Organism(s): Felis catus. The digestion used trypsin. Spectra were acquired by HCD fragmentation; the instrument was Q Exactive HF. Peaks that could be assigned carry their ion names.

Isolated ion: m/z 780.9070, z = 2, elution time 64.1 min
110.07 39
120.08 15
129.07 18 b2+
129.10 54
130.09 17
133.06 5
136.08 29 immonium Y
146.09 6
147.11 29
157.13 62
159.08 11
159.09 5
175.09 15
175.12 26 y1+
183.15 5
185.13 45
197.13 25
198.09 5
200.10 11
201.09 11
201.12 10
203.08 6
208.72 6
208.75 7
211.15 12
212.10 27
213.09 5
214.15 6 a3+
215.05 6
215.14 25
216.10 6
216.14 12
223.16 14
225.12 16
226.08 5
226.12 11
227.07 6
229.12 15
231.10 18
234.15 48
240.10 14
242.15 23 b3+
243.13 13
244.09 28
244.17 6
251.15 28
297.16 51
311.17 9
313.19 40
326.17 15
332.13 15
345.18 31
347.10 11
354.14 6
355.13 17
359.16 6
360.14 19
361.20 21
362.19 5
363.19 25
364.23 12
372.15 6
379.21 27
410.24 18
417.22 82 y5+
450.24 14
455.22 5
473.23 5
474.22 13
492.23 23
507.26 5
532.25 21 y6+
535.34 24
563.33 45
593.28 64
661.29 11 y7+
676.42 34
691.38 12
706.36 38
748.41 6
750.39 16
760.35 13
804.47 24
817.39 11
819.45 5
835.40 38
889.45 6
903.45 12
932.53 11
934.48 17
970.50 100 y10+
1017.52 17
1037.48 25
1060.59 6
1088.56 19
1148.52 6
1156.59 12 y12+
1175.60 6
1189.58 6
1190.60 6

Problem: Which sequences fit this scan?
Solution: GAIYSVPIVEDGGGAR
P(correct): 99%

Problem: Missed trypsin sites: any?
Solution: The peptide contains none.

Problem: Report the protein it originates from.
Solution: Brevican core protein (BCAN, P41725), residues 399 to 414.